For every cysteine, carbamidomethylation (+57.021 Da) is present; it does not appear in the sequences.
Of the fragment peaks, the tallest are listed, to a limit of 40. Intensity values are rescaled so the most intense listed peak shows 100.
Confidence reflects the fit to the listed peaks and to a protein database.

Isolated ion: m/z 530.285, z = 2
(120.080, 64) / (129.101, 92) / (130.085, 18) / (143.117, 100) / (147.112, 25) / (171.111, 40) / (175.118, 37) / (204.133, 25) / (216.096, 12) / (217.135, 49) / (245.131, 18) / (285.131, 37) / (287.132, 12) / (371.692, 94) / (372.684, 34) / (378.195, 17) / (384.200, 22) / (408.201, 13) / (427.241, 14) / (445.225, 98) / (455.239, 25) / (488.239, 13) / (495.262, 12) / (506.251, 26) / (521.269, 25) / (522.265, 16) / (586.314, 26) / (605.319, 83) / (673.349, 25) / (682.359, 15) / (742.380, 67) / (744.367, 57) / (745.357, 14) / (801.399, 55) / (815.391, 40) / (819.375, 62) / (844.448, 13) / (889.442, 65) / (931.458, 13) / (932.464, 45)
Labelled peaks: y1 +K at 147.112 | y2 +G at 204.133 | y4 +SS at 378.195 | y5 +Q at 506.251 | y6 +V at 605.319 | y7 +H at 742.380 | y7^2+ at 371.692 | y8 +F at 889.442 | y8^2+ at 445.225 | b2 +AV at 171.111 | b4 +FH at 455.239 | b6 +VQ at 682.359 | y1-H2O at 129.101 | y1-NH3 at 130.085 | y5-H2O at 488.239 | a2 at 143.117 | a4 at 427.241 | p-H2O^2+ at 521.269 | internal QS at 216.096 | internal FH at 285.131 | internal VFH at 384.200 | F immonium at 120.080
Putative IDs:
1. AVFHVQSSGK	high
Mods: none; Formula: C47H74N14O14; Calculated monoisotopic mass: 1058.5509 Da; Bonds covered: 7 of 9; Order not fixed by the main ion series: A1-V2

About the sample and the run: The peptides result from digestion with trypsin. Instrument: Orbitrap Exploris 480; fragmentation: HCD.